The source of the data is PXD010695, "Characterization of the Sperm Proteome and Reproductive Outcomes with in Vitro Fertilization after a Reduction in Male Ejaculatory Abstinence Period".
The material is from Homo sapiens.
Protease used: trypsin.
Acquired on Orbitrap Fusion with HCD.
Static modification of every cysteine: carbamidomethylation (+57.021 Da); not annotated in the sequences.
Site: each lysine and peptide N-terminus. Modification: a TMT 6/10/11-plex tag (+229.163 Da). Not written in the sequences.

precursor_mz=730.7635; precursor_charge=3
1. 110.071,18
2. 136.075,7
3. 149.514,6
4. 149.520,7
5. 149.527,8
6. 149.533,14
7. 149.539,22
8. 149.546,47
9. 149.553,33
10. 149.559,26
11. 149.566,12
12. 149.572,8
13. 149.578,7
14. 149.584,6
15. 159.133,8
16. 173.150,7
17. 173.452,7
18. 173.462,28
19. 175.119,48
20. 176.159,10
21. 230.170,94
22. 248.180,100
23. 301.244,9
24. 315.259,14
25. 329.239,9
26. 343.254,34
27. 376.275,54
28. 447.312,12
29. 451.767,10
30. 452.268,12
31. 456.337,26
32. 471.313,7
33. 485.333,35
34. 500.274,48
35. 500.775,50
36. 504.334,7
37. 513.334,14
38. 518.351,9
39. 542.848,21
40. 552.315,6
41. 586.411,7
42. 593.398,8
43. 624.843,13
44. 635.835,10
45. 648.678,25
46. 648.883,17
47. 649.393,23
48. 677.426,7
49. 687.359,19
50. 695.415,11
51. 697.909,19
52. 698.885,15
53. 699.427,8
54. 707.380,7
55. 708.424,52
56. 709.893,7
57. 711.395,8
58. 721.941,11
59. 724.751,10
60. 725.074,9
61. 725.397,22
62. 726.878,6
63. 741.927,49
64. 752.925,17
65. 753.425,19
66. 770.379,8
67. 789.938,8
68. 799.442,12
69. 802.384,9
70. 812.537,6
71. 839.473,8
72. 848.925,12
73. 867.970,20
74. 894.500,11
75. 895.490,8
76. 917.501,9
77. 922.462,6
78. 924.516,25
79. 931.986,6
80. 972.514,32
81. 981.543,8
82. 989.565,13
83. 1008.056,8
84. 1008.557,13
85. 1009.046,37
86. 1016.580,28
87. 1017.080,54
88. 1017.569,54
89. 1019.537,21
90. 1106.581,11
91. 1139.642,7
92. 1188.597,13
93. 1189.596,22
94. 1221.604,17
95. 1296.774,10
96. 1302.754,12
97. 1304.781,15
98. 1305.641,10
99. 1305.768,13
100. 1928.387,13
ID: ILHDWPDDKVHK [firm]
Modifications: only the fixed ones
Calculated monoisotopic mass: 2189.2566 Da
Error: +5.5 ppm
Source protein: Probable bifunctional dTTP/UTP pyrophosphatase/methyltransferase protein (ASMTL, O95671)
Residues: 526-537
Order not shown by the fragments: P6-D7
Assigned peaks: 110.071 -> imm H, 230.170 -> intact tag, 315.259 -> a(1)+, 343.254 -> b(1)+, 376.275 -> y(1)+, 456.337 -> b(2)+, 485.333 -> y(4)++, 513.334 -> y(2)+, 542.848 -> y(5)++, 593.398 -> b(3)+, 648.883 -> y(7)++, 708.424 -> b(4)+, 724.751 -> parent-H2O+++, 741.927 -> y(8)++, 789.938 -> b(9)++, 799.442 -> y(9)++, 839.473 -> b(10)++, 867.970 -> y(10)++, 894.500 -> b(5)+, 924.516 -> y(11)++, 1106.581 -> b(7)+, 1221.604 -> b(8)+, 1296.774 -> y(7)+